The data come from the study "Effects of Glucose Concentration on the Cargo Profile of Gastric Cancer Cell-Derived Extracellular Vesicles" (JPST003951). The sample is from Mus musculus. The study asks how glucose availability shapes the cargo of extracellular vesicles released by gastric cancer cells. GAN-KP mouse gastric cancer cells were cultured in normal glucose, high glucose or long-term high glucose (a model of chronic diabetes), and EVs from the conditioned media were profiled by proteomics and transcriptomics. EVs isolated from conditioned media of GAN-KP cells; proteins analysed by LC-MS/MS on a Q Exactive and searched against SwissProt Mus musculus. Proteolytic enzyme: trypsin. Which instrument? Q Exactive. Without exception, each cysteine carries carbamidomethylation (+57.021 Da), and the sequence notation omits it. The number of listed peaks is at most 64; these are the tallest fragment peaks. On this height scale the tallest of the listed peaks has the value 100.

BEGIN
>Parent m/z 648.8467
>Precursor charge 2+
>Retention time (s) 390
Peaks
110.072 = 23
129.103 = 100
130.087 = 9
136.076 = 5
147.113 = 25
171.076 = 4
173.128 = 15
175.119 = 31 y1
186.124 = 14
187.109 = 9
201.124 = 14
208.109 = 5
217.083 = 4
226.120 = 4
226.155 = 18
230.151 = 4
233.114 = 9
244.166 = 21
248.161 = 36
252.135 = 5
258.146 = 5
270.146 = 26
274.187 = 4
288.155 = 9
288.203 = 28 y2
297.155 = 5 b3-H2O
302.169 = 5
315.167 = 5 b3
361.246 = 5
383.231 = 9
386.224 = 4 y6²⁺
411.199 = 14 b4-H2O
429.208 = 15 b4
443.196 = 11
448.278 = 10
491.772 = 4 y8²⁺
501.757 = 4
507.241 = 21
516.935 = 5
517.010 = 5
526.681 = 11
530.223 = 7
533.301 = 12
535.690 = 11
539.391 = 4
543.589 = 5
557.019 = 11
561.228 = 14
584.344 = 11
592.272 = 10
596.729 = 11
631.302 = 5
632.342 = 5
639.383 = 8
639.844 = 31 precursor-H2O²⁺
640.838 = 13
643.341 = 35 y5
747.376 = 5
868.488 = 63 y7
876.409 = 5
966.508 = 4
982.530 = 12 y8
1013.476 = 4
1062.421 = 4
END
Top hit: EGKNPKPEELR (0.99)
PTMs: none
Chemical formula: C55H93N17O19
Mass error: -3.5 ppm
Bond coverage: 6 of 10
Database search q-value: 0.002
Species: Mus musculus
Precursor neutral mass: 1295.679 Da
Order taken from the database: E1-K3, P7-E9